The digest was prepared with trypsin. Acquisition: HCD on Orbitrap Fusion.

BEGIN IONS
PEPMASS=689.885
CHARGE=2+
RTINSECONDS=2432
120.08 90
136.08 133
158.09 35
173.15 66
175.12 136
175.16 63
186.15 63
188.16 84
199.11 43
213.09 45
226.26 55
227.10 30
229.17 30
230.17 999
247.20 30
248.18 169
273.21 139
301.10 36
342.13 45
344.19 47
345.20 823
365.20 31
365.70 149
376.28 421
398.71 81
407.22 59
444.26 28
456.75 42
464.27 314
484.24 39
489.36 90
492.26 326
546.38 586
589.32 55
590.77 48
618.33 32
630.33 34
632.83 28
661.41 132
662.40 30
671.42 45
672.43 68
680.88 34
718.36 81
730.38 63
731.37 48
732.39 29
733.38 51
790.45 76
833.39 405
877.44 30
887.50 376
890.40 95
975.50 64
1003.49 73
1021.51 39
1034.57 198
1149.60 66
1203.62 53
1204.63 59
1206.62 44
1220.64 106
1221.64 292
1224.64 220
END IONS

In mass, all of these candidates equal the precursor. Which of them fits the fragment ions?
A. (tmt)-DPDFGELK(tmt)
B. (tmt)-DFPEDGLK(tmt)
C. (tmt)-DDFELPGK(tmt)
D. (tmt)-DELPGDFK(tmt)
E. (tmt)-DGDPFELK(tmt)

It's B: (tmt)-DFPEDGLK(tmt). Per candidate, the matched b and y ions number 6 for A, 15 for B, 4 for C, 4 for D and 6 for E.

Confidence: high
Peak labels: imm. F (120.08) | int PE-CO (199.11) | int PE (227.10) | whole tag (230.17) | int PED (342.13) | b1 (345.20) | y1 (376.28) | y6^2+ (444.26) | a2 (464.27) | y2 (489.36) | b2 (492.26) | y3 (546.38) | b3 (589.32) | y4 (661.41) | prec-H2O^2+ (680.88) | b4 (718.36) | y5 (790.45) | b5 (833.39) | y6 (887.50) | b6 (890.40) | a7 (975.50) | b7 (1003.49) | y7 (1034.57)